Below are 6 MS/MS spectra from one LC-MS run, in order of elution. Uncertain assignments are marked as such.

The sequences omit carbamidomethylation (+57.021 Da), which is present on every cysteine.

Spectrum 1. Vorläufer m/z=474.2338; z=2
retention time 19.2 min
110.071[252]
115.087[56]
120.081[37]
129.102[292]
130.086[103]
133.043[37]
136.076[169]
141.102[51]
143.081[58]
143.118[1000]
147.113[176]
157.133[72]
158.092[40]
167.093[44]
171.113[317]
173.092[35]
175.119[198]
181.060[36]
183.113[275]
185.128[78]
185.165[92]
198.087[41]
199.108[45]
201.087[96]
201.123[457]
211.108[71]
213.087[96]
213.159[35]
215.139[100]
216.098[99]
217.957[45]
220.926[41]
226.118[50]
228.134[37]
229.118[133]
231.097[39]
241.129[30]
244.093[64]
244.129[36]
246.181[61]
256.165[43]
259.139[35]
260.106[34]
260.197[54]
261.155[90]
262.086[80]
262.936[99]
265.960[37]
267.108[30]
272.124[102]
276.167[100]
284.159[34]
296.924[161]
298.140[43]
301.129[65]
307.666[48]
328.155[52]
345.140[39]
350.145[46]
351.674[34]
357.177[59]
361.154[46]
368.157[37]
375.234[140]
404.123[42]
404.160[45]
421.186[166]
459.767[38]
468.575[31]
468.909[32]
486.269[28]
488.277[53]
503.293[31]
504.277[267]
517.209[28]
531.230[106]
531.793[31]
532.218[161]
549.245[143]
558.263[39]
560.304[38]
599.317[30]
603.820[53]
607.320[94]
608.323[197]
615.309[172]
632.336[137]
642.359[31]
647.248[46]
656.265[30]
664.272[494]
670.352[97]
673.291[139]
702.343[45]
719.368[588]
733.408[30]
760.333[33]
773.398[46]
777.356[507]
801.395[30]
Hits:
1. AVIDQCNK | confident
PTMs: only the fixed ones | Explained intensity: 36% | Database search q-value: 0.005 | Observed mass: 946.453 Da
Interpreted peaks: y1-H2O+ (129.102) | y1-NH3+ (130.086) | Imm-C(cam) (133.043) | a2+ (143.118) | y1+ (147.113) | b2+ (171.113) | y2-NH3+ (244.129) | y2+ (261.155) | IDQ internal (357.177) | DQC internal (404.123) | y3-NH3+ (404.160) | y3+ (421.186) | IDQC internal (517.209) | y4-NH3+ (532.218) | y4+ (549.245) | y5-NH3+ (647.248) | y5+ (664.272) | y6-NH3+ (760.333) | y6+ (777.356)

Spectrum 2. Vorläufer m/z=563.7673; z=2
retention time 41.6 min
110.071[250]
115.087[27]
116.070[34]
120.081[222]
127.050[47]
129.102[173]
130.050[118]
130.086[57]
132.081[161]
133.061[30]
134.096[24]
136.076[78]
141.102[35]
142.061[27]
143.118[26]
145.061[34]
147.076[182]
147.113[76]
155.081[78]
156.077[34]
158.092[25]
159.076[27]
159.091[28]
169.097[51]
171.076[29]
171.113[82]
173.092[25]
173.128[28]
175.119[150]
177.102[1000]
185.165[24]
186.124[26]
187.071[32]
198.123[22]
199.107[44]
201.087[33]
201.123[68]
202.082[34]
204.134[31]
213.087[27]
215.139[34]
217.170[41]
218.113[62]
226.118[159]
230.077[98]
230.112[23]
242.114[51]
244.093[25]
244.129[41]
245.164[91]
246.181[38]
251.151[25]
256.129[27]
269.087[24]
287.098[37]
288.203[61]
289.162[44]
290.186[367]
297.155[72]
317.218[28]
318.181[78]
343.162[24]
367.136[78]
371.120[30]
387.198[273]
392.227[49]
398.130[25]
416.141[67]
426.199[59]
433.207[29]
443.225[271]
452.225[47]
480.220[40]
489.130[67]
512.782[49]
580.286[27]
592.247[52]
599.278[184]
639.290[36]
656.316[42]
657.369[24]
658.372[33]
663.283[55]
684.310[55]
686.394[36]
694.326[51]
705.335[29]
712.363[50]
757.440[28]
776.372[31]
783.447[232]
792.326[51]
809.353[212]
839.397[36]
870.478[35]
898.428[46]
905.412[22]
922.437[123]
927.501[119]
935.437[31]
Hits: no confident match
Observed mass: 1125.520 Da

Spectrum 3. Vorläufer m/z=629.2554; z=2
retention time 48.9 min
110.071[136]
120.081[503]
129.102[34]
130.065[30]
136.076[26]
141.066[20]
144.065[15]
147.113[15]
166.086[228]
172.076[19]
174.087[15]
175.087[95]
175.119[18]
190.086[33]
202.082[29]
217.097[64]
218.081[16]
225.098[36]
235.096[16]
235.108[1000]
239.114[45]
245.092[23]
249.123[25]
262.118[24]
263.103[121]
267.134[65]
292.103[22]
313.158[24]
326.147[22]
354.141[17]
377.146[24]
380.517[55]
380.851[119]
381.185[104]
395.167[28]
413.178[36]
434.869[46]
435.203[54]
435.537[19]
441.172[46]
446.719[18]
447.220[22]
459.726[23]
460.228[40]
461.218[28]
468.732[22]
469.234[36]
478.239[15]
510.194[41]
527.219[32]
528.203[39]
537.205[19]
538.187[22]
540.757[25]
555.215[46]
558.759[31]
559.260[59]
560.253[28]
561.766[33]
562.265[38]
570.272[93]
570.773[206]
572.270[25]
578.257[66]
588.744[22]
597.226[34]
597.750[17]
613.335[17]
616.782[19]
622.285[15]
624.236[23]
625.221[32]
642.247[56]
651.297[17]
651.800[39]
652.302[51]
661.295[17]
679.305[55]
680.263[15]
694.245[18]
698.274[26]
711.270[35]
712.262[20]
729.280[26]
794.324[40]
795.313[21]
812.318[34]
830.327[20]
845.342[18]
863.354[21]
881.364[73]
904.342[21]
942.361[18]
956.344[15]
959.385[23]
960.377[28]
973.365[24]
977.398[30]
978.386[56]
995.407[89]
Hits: no peptide assigned
Observed mass: 1256.496 Da

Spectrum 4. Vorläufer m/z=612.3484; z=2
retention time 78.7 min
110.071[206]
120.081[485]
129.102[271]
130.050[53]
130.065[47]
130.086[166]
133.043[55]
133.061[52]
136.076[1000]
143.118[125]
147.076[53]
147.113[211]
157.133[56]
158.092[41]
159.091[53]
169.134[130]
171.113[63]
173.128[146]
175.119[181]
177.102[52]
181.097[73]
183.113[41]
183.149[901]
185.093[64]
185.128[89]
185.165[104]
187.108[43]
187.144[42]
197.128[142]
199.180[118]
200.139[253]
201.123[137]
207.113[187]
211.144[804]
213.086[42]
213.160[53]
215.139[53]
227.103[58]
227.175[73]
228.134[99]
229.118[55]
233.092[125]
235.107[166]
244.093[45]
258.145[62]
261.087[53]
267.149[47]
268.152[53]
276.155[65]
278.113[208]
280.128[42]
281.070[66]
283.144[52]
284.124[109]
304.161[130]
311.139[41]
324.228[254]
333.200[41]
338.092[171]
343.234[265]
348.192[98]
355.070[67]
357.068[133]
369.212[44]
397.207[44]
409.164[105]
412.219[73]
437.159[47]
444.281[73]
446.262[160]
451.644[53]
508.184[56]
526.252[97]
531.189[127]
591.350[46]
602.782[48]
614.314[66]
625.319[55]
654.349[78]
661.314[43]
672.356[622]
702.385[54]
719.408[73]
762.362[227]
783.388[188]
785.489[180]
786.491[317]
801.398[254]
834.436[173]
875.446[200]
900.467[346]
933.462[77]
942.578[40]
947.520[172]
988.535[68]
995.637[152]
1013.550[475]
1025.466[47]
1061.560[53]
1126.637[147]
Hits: unknown
Observed mass: 1222.682 Da

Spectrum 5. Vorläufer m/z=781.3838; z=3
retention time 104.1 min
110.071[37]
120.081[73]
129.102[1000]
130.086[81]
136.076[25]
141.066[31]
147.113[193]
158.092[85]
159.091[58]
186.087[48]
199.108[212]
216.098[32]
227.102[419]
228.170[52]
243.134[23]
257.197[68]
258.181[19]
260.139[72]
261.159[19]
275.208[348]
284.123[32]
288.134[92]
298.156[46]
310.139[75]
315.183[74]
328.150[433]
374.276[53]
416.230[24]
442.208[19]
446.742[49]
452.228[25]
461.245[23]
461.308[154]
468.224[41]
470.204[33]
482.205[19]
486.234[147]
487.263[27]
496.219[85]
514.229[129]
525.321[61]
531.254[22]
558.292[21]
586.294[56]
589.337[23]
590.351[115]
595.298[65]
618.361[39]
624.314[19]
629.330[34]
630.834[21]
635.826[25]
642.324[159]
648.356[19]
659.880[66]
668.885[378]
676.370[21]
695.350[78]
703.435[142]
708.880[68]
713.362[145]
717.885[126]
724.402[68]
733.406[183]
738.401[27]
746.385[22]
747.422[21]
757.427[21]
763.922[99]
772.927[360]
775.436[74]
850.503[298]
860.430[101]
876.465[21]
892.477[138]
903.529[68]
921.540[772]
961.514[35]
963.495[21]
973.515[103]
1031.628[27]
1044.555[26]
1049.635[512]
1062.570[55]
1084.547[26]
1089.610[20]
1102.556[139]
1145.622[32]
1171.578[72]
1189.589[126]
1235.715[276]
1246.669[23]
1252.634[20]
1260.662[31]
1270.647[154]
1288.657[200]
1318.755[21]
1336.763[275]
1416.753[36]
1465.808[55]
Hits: no peptide assigned
Observed mass: 2341.130 Da

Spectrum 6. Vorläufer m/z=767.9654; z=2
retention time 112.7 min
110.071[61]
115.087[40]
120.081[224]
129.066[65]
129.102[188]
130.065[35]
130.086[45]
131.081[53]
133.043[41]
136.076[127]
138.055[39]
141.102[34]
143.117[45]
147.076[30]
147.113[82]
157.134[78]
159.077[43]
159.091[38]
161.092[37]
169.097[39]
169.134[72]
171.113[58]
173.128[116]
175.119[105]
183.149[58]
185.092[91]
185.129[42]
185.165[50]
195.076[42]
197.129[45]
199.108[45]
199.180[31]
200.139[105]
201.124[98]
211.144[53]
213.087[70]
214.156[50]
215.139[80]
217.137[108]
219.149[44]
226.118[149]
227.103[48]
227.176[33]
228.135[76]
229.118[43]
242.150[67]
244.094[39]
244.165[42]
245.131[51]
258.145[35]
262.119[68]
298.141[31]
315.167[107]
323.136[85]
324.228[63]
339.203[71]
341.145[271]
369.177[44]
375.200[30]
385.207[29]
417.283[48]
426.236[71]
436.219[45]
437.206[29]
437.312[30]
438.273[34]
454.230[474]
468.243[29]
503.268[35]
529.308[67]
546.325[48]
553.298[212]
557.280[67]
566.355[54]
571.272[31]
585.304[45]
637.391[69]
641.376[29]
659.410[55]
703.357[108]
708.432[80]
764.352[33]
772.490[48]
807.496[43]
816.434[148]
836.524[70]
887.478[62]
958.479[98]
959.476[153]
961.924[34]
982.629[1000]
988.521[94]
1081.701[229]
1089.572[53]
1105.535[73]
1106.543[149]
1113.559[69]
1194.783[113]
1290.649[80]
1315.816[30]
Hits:
1. DPQLVPILIEAAKK | confident
PTMs: none | Explained intensity: 43% | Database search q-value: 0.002 | Observed mass: 1533.916 Da
Interpreted peaks: y1-H2O+ (129.102) | y1-NH3+ (130.086) | y1+ (147.113) | a2+ (185.092) | b2-H2O+ (195.076) | b2+ (213.087) | b3-H2O+ (323.136) | PIL internal (324.228) | PQL internal (339.203) | b3+ (341.145) | IEAA internal (385.207) | y4+ (417.283) | a4+ (426.236) | b4-H2O+ (436.219) | b4-NH3+ (437.206) | PILI internal (437.312) | PQLV internal (438.273) | b4+ (454.230) | y5+ (546.325) | b5+ (553.298) | PILIE internal (566.355) | PILIEA internal (637.391) | y6+ (659.410) | y7+ (772.490) | y9+ (982.629) | y10+ (1081.701) | y11+ (1194.783)

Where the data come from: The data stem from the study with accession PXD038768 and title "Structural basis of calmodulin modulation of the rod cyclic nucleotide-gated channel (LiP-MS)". The sample derives from Bos taurus. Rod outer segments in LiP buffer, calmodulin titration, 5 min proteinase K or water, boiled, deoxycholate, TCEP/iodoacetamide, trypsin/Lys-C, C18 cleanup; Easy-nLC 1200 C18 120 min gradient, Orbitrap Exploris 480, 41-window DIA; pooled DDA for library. Experimental condition: material: rod outer segment membranes. The digestion used trypsin. MS instrument: Orbitrap Exploris 480 | fragmentation: HCD.